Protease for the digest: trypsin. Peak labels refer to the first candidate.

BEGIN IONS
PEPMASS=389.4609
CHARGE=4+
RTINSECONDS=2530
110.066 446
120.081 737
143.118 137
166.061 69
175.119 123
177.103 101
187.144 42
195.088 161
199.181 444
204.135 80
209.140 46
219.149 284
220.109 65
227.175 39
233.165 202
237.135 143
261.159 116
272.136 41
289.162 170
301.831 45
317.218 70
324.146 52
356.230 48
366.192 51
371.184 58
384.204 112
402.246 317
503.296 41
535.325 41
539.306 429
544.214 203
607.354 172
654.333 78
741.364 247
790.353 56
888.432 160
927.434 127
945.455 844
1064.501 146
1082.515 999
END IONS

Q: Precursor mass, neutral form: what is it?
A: Neutral mass = 4 × (m/z − 1.00728) = 1553.814 Da.

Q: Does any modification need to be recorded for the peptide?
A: No, there is none to report.

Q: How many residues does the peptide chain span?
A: 13 residues long.

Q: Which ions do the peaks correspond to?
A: y1 (175.119) | y2 (289.162) | y3 (402.246) | y4 (539.306) | y5 (654.333) | y6 (741.364) | y6++ (371.184) | y7 (888.432) | y8 (945.455) | y9 (1082.515) | b2 (227.175) | y2-NH3 (272.136) | y9-H2O (1064.501) | b3-H2O (356.230) | a2 (199.181) | internal-HG (195.088) | internal-VH-CO (209.140) | internal-IF-CO (233.165) | internal-VH (237.135) | internal-IF (261.159) | internal-FVH (384.204) | imm F (120.081)

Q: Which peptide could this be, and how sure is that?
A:
1) LIFVHGFSDHINR (firm, 99%)

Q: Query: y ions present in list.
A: y1, y2, y3, y4, y5, y6, y7, y8 and y9.

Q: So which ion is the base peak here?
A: m/z 1082.515 = y9; the last 9 residues (HGFSDHINR), charge 1+.

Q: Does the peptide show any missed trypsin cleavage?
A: None.

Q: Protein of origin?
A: Serine aminopeptidase S33 domain-containing protein (SMACR_06635, A0A8S8ZP31), residues 31 to 43.